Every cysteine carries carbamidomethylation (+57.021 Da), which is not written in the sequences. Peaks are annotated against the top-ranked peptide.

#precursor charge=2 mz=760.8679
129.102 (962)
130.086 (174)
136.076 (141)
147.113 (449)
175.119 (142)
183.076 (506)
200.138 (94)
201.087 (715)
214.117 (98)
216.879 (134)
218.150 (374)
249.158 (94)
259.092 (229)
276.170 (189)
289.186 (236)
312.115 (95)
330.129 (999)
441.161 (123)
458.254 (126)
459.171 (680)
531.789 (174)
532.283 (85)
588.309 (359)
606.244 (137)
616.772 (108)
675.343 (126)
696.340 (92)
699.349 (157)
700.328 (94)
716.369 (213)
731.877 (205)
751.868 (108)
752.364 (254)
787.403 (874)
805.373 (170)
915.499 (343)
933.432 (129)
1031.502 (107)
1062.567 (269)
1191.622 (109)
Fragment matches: 147.113 y1 +K, 218.150 y2 +A, 289.186 y3 +A, 588.309 y6 +GNQ, 716.369 y7 +Q, 787.403 y8 +A, 915.499 y9 +K, 458.254 y9^2+, 1062.567 y10 +F, 531.789 y10^2+, 1191.622 y11 +E, 201.087 b2 +[Acetyl]-SA, 330.129 b3 +E, 459.171 b4 +E, 606.244 b5 +F, 805.373 b7 +KA, 933.432 b8 +Q, 129.102 y1-H2O, 130.086 y1-NH3, 200.138 y2-H2O, 699.349 y7-NH3, 183.076 b2-H2O, 312.115 b3-H2O, 441.161 b4-H2O, 751.868 precursor-H2O^2+, 752.364 precursor-NH3^2+, 259.092 int EE, 276.170 int FK
Candidates:
#1 [Acetyl]-SAEEFKAQGNQAAK (prob. 99%)
Chemical formula: C64H101N19O24; Error: -3.6 ppm; From protein: Stress-induced-phosphoprotein 1/ putative TPR repeat family protein (QR46_0123, A0A132P0E7); Protein positions: 2-15; Measured neutral mass: 1519.721 Da; Residues the ladder does not order: S1-A2, G9-Q11

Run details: Species of origin: Giardia duodenalis assemblage B. Recorded for this sample: strain: WBC6; material: trophozoites; genotype: wild type (untransfected); medium: modified TYI-S-33. Digestion: trypsin. Run on Q Exactive HF, fragmented with HCD.